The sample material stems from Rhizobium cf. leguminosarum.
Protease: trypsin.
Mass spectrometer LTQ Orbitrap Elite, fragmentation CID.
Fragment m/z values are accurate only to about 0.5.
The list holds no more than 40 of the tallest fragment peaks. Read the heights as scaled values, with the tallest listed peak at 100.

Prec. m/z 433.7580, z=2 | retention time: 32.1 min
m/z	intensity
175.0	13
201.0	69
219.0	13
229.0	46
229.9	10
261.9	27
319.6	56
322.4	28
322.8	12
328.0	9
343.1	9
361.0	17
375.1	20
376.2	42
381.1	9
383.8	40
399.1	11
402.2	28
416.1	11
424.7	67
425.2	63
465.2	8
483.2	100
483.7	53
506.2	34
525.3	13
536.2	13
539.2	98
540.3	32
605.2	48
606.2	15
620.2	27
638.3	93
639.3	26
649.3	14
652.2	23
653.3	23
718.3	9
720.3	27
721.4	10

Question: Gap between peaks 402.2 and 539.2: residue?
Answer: That is a gap of 137.0, so it matches histidine (H) (residue mass 137.1).

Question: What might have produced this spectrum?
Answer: DLVHAIAK
Probability correct: 90%
Close rivals: DLVHALAK (confidence 10%)
Leucine and isoleucine cannot be told apart here.

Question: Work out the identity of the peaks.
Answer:
| m/z | ion |
|---|---|
| 201.0 | a2 |
| 229.0 | b2 |
| 319.6 | y6^2+ |
| 328.0 | b3 |
| 376.2 | y7^2+ |
| 402.2 | y4 |
| 424.7 | p-H2O^2+ |
| 465.2 | b4 |
| 536.2 | b5 |
| 539.2 | y5 |
| 540.3 | y5 M+1 |
| 638.3 | y6 |
| 639.3 | y6 M+1 |
| 649.3 | b6 |
| 720.3 | b7 |
| 721.4 | b7 M+1 |

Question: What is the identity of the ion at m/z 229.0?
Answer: At m/z 229.0: b2, corresponding to the first 2 residues (DL), charge 1+.

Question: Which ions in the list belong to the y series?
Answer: y4, y5, y6 and y7.

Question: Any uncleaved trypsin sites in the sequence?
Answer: Missed sites: 0.